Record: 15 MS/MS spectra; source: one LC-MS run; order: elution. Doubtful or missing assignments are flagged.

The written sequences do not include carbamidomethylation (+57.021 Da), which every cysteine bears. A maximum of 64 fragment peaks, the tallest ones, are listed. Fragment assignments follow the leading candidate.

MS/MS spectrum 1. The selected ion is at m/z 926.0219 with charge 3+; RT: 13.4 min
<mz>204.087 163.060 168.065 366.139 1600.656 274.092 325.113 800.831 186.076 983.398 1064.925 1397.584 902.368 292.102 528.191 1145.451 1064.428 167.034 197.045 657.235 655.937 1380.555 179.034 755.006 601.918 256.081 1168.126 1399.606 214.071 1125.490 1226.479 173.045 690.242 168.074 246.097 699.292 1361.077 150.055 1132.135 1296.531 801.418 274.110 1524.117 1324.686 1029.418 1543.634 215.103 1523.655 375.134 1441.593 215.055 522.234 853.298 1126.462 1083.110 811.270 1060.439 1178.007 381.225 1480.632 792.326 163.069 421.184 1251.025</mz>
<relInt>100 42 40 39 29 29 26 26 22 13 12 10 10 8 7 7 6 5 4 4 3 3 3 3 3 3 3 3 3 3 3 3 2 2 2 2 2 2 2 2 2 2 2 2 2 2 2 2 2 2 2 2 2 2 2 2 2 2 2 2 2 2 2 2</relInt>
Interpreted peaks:
mz,ion
421.184,y3 +CNK
522.234,y4 +T
215.103,b2 +VD
375.134,b3 +C
168.065,HexNAc-2H2O oxonium
186.076,HexNAc-H2O oxonium
204.087,HexNAc oxonium
366.139,HexHexNAc oxonium
528.191,Hex2HexNAc oxonium
601.918,Y2^3
655.937,Y3^3
699.292,Y0^2
800.831,Y1^2
902.368,Y2^2
983.398,Y3^2
1064.428,Y4^2
1145.451,Y5^2
1397.584,Y0
1600.656,Y1
1064.925,Y4^2+i
Proposed sequence: VDCTANTNTCNK carrying about 1378 Da of N-glycan of unsettled composition
Assignment confidence: 0.90
Measured neutral mass: 2775.044 Da

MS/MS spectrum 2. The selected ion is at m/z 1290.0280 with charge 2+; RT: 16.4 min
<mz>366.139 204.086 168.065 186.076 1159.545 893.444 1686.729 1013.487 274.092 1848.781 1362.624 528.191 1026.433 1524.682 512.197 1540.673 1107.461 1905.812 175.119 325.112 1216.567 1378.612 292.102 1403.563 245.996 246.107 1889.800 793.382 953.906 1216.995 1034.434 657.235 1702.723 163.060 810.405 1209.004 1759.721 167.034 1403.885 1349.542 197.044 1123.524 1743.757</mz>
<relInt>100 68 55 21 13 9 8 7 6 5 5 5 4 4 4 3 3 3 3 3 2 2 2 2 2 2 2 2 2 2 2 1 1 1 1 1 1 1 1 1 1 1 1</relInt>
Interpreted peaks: none made
Proposed sequence: no peptide assigned
Measured neutral mass: 2578.041 Da

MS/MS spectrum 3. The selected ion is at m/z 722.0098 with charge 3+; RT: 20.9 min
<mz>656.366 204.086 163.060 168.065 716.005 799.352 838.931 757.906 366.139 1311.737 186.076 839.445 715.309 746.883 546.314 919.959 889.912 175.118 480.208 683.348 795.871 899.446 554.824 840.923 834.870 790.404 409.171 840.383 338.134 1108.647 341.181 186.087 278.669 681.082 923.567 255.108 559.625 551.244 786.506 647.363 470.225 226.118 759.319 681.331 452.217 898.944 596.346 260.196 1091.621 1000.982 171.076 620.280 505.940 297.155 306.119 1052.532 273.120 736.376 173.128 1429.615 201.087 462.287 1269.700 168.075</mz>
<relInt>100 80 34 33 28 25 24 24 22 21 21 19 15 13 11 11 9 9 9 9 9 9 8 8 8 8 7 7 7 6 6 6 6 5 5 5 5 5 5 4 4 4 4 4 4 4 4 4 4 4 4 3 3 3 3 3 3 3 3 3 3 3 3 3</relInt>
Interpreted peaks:
mz,ion
260.196,y2 +LK
786.506,y8
923.567,y9 +H
462.287,y9^2
186.087,b2 +AN
736.376,b8
168.075,b2-18
306.119,b3-17
620.280,b7-17
168.065,HexNAc-2H2O oxonium
186.076,HexNAc-H2O oxonium
204.086,HexNAc oxonium
366.139,HexHexNAc oxonium
554.824,Y0^2
559.625,Y3^3
656.366,Y1^2
757.906,Y2^2
838.931,Y3^2
919.959,Y4^2
1000.982,Y5^2
1108.647,Y0
Proposed sequence: AN(HexNAc2Hex4)HSGAVVLLK picked at isotope +1
Assignment confidence: 0.90
Molecular formula: C89H151N17O44
Explained intensity: 51%
Bonds covered: 4 of 10
Measured neutral mass: 2163.008 Da (M+1 peak)

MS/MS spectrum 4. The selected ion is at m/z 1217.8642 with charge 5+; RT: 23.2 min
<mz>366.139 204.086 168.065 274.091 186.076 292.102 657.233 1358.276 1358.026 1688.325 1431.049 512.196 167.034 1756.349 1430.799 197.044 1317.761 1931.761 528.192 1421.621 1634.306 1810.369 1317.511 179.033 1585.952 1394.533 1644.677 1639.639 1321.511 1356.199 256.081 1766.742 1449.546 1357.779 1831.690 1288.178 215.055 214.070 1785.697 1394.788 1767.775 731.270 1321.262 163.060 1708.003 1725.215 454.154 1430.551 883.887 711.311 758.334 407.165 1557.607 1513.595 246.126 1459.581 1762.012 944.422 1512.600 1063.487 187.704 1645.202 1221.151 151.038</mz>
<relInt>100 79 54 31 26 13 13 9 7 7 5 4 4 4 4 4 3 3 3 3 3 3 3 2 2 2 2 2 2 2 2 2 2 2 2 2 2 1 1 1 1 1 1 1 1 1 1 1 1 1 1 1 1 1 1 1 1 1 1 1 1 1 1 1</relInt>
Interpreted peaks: none made
Proposed sequence: no peptide assigned
Measured neutral mass: 6084.285 Da

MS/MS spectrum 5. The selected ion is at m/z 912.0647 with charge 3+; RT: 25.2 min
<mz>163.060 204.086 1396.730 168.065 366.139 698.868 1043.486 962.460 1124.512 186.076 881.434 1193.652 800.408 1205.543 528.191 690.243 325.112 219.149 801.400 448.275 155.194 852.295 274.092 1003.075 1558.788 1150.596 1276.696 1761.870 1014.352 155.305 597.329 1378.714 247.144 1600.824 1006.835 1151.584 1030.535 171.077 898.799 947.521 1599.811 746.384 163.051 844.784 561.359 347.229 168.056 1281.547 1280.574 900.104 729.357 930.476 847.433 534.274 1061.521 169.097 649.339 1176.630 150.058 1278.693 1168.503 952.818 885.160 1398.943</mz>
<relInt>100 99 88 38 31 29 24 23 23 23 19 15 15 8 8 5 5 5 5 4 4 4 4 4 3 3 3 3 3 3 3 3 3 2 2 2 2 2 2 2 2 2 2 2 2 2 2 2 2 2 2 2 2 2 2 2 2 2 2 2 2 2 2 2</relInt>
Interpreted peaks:
mz,ion
347.229,y3 +TVK
448.275,y4 +T
561.359,y5 +L
947.521,y9
247.144,b2 +VF
746.384,b7
847.433,b8 +T
729.357,b7-17
930.476,b9-18
1030.535,b10-17
219.149,a2
168.065,HexNAc-2H2O oxonium
186.076,HexNAc-H2O oxonium
204.086,HexNAc oxonium
366.139,HexHexNAc oxonium
528.191,Hex2HexNAc oxonium
597.329,Y0^2
698.868,Y1^2
800.408,Y2^2
881.434,Y3^2
962.460,Y4^2
1043.486,Y5^2
1193.652,Y0
1396.730,Y1
1599.811,Y2
1761.870,Y3
1600.824,Y2+i
Proposed sequence: VFGSQN(HexNAc2Hex7)LTTVK
Assignment confidence: 0.90
Molecular formula: C111H184N16O62
Error: -0.5 ppm
Explained intensity: 67%
Bonds covered: 4 of 10
Measured neutral mass: 2733.172 Da

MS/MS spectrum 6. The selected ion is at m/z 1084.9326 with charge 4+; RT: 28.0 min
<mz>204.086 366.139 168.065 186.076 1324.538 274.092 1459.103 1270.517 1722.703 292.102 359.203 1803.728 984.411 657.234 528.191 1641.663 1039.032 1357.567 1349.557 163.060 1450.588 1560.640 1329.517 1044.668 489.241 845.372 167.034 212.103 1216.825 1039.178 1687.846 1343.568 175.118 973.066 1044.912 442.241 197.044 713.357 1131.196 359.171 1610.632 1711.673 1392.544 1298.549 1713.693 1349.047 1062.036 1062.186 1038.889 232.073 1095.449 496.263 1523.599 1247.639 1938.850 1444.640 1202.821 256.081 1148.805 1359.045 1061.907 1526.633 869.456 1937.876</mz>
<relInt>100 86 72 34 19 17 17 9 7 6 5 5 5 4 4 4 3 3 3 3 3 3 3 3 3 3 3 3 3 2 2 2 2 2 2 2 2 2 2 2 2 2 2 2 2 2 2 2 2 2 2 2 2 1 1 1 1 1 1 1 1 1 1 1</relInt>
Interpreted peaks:
mz,ion
175.118,y1 +R
359.203,y3 +PS
496.263,y4 +H
984.411,y8
1329.517,y11 +GCQ
1523.599,y13 +GH
1610.632,y14 +S
1711.673,y15 +T
232.073,b2 +CA
1270.517,b22^2
1095.449,y9-17
1713.693,b15-17
168.065,HexNAc-2H2O oxonium
186.076,HexNAc-H2O oxonium
204.086,HexNAc oxonium
366.139,HexHexNAc oxonium
528.191,Hex2HexNAc oxonium
973.066,Y1^3
1148.805,Y4^3
1202.821,Y5^3
1357.567,Y0^2
1459.103,Y1^2
1560.640,Y2^2
1641.663,Y3^2
1722.703,Y4^2
1803.728,Y5^2
212.103,internal-PN
359.171,internal-PNF
Proposed sequence: CAPNFWNLTSGHGCQPCACHPSR carrying about 1623 Da of N-glycan of unsettled composition
Assignment confidence: 0.90
Measured neutral mass: 4335.701 Da

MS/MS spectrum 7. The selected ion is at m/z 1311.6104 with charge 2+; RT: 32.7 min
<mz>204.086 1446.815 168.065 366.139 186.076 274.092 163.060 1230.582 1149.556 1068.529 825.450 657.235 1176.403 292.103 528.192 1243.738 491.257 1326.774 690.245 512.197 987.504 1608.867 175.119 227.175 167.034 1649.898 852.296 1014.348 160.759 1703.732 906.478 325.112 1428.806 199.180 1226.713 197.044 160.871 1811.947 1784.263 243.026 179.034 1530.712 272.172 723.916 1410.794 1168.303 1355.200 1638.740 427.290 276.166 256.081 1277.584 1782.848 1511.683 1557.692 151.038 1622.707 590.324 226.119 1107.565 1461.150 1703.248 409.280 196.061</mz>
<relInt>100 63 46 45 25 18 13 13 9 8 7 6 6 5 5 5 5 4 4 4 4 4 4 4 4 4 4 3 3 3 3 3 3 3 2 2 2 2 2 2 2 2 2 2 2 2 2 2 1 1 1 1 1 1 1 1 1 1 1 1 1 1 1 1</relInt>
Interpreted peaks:
mz,ion
175.119,y1 +R
276.166,y2 +T
491.257,y4 +TN
590.324,y5 +V
227.175,b2 +LL
427.290,b4 +LS
409.280,b4-18
199.180,a2
168.065,HexNAc-2H2O oxonium
186.076,HexNAc-H2O oxonium
204.086,HexNAc oxonium
366.139,HexHexNAc oxonium
528.192,Hex2HexNAc oxonium
723.916,Y1^2
825.450,Y2^2
906.478,Y3^2
987.504,Y4^2
1068.529,Y5^2
1243.738,Y0
1446.815,Y1
1649.898,Y2
1811.947,Y3
Proposed sequence: LLLSINVTNTR with an N-glycan of about 1378 Da, composition not settled
Assignment confidence: 0.90
Measured neutral mass: 2621.206 Da

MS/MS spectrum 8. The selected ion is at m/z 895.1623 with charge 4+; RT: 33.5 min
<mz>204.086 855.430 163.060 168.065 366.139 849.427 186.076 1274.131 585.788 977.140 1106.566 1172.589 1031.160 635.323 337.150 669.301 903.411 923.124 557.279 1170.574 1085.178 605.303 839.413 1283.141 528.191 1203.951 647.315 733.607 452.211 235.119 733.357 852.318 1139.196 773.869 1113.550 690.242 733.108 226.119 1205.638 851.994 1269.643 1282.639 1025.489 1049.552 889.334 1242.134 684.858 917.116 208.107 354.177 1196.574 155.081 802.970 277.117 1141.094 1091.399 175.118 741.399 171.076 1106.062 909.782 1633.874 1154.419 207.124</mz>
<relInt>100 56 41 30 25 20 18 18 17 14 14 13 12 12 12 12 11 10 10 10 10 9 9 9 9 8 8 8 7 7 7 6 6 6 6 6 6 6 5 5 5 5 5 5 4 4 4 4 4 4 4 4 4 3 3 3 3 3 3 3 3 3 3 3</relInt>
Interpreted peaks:
mz,ion
175.118,y1 +R
669.301,y5
903.411,y7 +PH
452.211,y7^2
1113.550,y9 +PL
557.279,y9^2
1170.574,y10 +G
585.788,y10^2
1269.643,y11 +V
635.323,y11^2
684.858,y12^2 +V
741.399,y13^2 +L
226.119,b2 +QP
354.177,b3 +Q
605.303,y5-64
839.413,y7-64
1049.552,y9-64
1106.566,y10-64
1205.638,y11-64
1633.874,y15-64
208.107,b2-18
337.150,b3-17
647.315,b6-17
733.357,b7-18
168.065,HexNAc-2H2O oxonium
186.076,HexNAc-H2O oxonium
204.086,HexNAc oxonium
366.139,HexHexNAc oxonium
528.191,Hex2HexNAc oxonium
733.108,Y3^4
855.430,Y1^3
923.124,Y2^3
977.140,Y3^3
1031.160,Y4^3
1085.178,Y5^3
1282.639,Y1^2
155.081,internal-GP
207.124,internal-PH-28
235.119,internal-PH
1283.141,Y1^2+i
Proposed sequence: QPQPN(HexNAc2Hex5)VSELVVGPLPHPSYM(ox)R
Assignment confidence: 0.90
Molecular formula: C151H241N31O66S
Error: +0.7 ppm
Explained intensity: 73%
Bonds covered: 10 of 20
Measured neutral mass: 3576.620 Da

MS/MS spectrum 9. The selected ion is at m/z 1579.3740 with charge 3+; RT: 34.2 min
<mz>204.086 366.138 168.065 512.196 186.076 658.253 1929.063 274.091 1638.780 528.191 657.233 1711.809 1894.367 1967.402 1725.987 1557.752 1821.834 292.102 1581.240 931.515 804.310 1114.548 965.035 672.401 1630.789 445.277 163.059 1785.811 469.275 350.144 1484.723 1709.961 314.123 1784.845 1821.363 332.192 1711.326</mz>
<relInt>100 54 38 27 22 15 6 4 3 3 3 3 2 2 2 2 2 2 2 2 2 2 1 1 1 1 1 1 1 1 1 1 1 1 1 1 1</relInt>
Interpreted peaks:
mz,ion
332.192,y3 +GQK
445.277,y4 +L
672.401,y7 +GAV
931.515,y10 +GTT
469.275,b5
168.065,HexNAc-2H2O oxonium
186.076,HexNAc-H2O oxonium
204.086,HexNAc oxonium
366.138,HexHexNAc oxonium
512.196,HexHexNAcFuc oxonium
528.191,Hex2HexNAc oxonium
965.035,Y1^2
1725.987,Y0
1929.063,Y1
Proposed sequence: GLNIALVNGTTGAVLGQK plus an N-glycan near 3010 Da; its composition is open
Assignment confidence: 0.90
Measured neutral mass: 4735.100 Da

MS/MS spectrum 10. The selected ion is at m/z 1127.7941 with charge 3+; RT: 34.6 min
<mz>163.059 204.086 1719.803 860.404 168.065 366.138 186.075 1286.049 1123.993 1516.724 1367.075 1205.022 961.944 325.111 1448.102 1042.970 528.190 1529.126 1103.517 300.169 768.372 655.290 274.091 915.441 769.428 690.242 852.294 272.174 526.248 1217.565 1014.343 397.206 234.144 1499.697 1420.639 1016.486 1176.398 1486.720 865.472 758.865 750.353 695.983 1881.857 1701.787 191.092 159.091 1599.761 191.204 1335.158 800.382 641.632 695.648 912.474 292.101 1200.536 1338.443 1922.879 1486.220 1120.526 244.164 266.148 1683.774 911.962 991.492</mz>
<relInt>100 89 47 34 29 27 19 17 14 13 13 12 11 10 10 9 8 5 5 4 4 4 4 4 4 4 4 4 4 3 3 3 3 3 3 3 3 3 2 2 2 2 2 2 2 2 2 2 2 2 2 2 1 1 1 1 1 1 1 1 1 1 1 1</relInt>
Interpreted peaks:
mz,ion
234.144,y2 +SK
397.206,y3 +Y
526.248,y4 +E
655.290,y5 +E
768.372,y6 +L
915.441,y7 +F
1016.486,y8 +T
1103.517,y9 +S
1217.565,y10 +N
300.169,b2 +LW
991.492,b8
1120.526,b9 +E
1200.536,y10-17
272.174,a2
168.065,HexNAc-2H2O oxonium
186.075,HexNAc-H2O oxonium
204.086,HexNAc oxonium
366.138,HexHexNAc oxonium
528.190,Hex2HexNAc oxonium
641.632,Y2^3
695.648,Y3^3
758.865,Y0^2
860.404,Y1^2
961.944,Y2^2
1042.970,Y3^2
1123.993,Y4^2
1205.022,Y5^2
1516.724,Y0
1719.803,Y1
1922.879,Y2
159.091,imm(W)
695.983,Y3^3+i
Proposed sequence: LWNSTFLEEYSK with an N-glycan of about 1865 Da, composition not settled
Assignment confidence: 0.90
Measured neutral mass: 3380.360 Da

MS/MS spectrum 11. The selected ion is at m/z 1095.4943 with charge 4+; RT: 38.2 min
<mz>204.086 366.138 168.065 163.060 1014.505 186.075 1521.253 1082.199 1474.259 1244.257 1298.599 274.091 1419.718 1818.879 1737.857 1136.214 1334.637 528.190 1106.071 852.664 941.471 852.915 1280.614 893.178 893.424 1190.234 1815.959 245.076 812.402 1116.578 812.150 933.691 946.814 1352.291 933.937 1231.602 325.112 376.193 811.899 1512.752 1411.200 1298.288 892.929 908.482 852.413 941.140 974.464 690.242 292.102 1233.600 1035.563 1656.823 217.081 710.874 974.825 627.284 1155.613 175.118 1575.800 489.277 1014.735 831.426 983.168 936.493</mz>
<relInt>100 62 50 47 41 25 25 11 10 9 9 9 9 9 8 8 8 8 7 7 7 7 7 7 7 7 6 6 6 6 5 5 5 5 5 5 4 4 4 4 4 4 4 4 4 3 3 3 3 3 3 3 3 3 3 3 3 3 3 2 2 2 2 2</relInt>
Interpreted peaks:
mz,ion
175.118,y1 +R
1116.578,y9
1231.602,y10 +D
1106.071,y19^2
1155.613,y20^2 +V
245.076,b2 +DE
852.915,b16-18^2
217.081,a2
168.065,HexNAc-2H2O oxonium
186.075,HexNAc-H2O oxonium
204.086,HexNAc oxonium
366.138,HexHexNAc oxonium
528.190,Hex2HexNAc oxonium
811.899,Y2^4
852.413,Y3^4
892.929,Y4^4
946.814,Y0^3
1014.505,Y1^3
1082.199,Y2^3
1136.214,Y3^3
1190.234,Y4^3
1244.257,Y5^3
1419.718,Y0^2
1521.253,Y1^2
812.150,Y2^4+i
812.402,Y2^4+2i
852.664,Y3^4+i
893.178,Y4^4+i
893.424,Y4^4+2i
Proposed sequence: DEIGNVSTSHLLILDDSVEMEIRPR plus an N-glycan near 1541 Da; its composition is open
Assignment confidence: 0.90
Measured neutral mass: 4377.948 Da

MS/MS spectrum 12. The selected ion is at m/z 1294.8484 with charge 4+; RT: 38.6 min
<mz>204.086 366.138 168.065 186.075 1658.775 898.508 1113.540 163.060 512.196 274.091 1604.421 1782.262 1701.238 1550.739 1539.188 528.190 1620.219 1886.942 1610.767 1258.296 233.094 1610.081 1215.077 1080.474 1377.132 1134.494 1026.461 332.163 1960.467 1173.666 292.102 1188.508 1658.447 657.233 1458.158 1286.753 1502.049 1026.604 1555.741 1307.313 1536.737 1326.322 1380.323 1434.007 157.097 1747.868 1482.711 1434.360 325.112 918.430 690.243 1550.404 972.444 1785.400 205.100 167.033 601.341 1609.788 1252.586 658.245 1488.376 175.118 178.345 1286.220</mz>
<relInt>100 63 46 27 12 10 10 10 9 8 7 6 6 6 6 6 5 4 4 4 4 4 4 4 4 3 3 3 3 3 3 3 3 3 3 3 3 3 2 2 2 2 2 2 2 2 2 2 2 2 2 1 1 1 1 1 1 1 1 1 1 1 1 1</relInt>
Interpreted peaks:
mz,ion
175.118,y1 +R
601.341,y5
898.508,y8 +PTV
1026.604,y9 +K
1173.666,y10 +F
1286.753,y11 +I
1747.868,y32-18^2
168.065,HexNAc-2H2O oxonium
186.075,HexNAc-H2O oxonium
204.086,HexNAc oxonium
366.138,HexHexNAc oxonium
512.196,HexHexNAcFuc oxonium
528.190,Hex2HexNAc oxonium
1258.296,Y1^3
1434.007,Y4^3
1785.400,Y0^2
1886.942,Y1^2
Proposed sequence: GEDDSGPPPSTVINQNETFANIIFKPTVVQQAR with an N-glycan of about 1607 Da, composition not settled
Assignment confidence: 0.90
Measured neutral mass: 5175.364 Da

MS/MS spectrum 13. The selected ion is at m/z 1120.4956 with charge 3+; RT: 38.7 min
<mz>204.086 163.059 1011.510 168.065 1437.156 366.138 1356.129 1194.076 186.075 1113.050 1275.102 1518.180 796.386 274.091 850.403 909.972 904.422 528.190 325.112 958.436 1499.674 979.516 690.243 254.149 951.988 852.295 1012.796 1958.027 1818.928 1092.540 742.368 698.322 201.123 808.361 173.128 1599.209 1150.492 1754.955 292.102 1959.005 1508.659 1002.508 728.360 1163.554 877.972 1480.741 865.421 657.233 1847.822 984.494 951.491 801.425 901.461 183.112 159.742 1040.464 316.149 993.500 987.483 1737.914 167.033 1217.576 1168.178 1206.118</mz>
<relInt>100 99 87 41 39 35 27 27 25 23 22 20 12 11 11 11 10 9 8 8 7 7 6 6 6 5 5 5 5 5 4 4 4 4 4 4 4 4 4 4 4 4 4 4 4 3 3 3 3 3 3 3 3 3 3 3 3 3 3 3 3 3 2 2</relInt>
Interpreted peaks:
mz,ion
728.360,y6
865.421,y7 +H
1092.540,y9 +LN
201.123,b2 +LS
801.425,y7-64
183.112,b2-18
254.149,b3-18
698.322,b13-17^2
173.128,a2
168.065,HexNAc-2H2O oxonium
186.075,HexNAc-H2O oxonium
204.086,HexNAc oxonium
366.138,HexHexNAc oxonium
528.190,Hex2HexNAc oxonium
742.368,Y2^3
796.386,Y3^3
850.403,Y4^3
904.422,Y5^3
909.972,Y0^2
1011.510,Y1^2
1113.050,Y2^2
1194.076,Y3^2
1275.102,Y4^2
1356.129,Y5^2
1818.928,Y0
Proposed sequence: LSALDNLLNHSSM(ox)FLK plus an N-glycan near 1541 Da; its composition is open
Assignment confidence: 0.90
Measured neutral mass: 3358.465 Da

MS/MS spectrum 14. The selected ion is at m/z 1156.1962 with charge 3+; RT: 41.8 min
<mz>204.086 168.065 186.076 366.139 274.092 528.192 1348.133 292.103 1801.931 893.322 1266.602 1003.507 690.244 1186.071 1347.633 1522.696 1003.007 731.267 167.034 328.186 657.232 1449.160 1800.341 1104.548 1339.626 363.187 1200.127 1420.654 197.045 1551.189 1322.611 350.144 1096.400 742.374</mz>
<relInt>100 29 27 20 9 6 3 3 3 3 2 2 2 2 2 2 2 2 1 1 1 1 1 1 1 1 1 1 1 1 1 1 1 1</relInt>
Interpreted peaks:
mz,ion
363.187,y3 +TDK
328.186,b3 +VID
742.374,b6 +LWD
168.065,HexNAc-2H2O oxonium
186.076,HexNAc-H2O oxonium
204.086,HexNAc oxonium
366.139,HexHexNAc oxonium
528.192,Hex2HexNAc oxonium
1003.007,Y1^2
1104.548,Y2^2
1266.602,Y4^2
1347.633,Y5^2
1801.931,Y0
1003.507,Y1^2+i
1348.133,Y5^2+i
Proposed sequence: VIDLWDLAQSANLTDK with an N-glycan of about 1664 Da, composition not settled, taking the precursor as the M+1 isotope peak
Assignment confidence: 0.90
Measured neutral mass: 3465.567 Da

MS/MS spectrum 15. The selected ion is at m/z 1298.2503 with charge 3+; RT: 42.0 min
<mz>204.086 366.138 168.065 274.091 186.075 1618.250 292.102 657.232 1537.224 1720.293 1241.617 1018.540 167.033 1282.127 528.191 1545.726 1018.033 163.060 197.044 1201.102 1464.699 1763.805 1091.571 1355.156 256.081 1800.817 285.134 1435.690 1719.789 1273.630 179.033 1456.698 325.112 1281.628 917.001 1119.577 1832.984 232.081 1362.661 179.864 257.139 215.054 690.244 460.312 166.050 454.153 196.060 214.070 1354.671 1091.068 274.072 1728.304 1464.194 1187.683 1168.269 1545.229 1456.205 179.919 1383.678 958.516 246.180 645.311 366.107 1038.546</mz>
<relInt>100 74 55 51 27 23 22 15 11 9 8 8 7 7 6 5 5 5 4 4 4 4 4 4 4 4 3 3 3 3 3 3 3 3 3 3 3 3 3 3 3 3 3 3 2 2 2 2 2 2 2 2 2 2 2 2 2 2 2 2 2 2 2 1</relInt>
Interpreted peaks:
mz,ion
246.180,y2 +VK
460.312,y4 +TI
1187.683,y11
285.134,b2 +HF
645.311,b5 +FNV
1354.671,b12-18
1456.698,b13-17
257.139,a2
168.065,HexNAc-2H2O oxonium
186.075,HexNAc-H2O oxonium
204.086,HexNAc oxonium
274.091,NeuAc-H2O oxonium
292.102,NeuAc oxonium
366.138,HexHexNAc oxonium
528.191,Hex2HexNAc oxonium
657.232,HexHexNAcNeuAc oxonium
1018.033,Y1^2
1091.068,Y1+Fuc^2
1119.577,Y2^2
1281.628,Y4^2
1362.661,Y5^2
1018.540,Y1^2+i
1091.571,Y1+Fuc^2+i
1282.127,Y4^2+i
Proposed sequence: HFFN(HexNAc4Hex5Fuc1NeuAc1)VSDELALVTIVK picked at isotope +1
Assignment confidence: 0.90
Molecular formula: C165H263N25O81
Explained intensity: 72%
Bonds covered: 4 of 15
Measured neutral mass: 3891.729 Da (M+1 peak)

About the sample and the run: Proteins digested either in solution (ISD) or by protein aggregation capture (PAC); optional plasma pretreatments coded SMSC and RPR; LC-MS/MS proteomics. The protease here was trypsin. The fragmentation method was HCD.